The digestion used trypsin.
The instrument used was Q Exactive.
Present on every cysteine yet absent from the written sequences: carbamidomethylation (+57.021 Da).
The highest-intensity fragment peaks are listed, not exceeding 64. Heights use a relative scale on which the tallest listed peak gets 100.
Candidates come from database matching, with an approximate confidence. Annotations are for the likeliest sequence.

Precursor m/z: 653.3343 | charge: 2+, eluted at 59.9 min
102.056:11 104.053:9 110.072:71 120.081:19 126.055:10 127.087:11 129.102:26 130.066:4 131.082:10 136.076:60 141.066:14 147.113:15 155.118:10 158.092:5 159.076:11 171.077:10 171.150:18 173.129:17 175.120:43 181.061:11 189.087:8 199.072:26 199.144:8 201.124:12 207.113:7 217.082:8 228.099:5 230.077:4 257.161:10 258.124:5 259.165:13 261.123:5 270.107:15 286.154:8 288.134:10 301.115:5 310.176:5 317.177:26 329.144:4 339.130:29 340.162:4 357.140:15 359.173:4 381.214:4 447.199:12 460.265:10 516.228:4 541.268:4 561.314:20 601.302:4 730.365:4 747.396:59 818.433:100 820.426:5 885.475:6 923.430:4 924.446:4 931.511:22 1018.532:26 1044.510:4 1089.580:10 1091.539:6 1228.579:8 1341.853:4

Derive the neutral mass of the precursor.
That works out to 1304.654 Da: (m/z − 1.00728) × 2.

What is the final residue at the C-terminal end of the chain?
R, arginine.

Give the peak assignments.
175.120 -> y1 +R, 460.265 -> y3 +WV, 561.314 -> y4 +T, 747.396 -> y5 +W, 818.433 -> y6 +A, 931.511 -> y7 +I, 1018.532 -> y8 +S, 1089.580 -> y9 +A, 217.082 -> b2 +ES, 158.092 -> y1-NH3, 257.161 -> y2-NH3, 730.365 -> y5-NH3, 199.072 -> b2-H2O, 270.107 -> b3-H2O, 357.140 -> b4-H2O, 541.268 -> b6-H2O, 102.056 -> a1, 189.087 -> a2, 131.082 -> int. SA-CO, 141.066 -> int. SA-H2O, 159.076 -> int. SA, 173.129 -> int. SI-CO, 201.124 -> int. SI, 258.124 -> int. AW, 286.154 -> int. WV, 288.134 -> int. WT, 359.173 -> int. AWT

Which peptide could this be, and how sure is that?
{"ESASIAWTWVR": 0.99}

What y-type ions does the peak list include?
y1, y3, y4, y5, y6, y7, y8 and y9.

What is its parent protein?
Lon protease (lon, A0AA87NS96, Treponema medium), residues 671 to 681.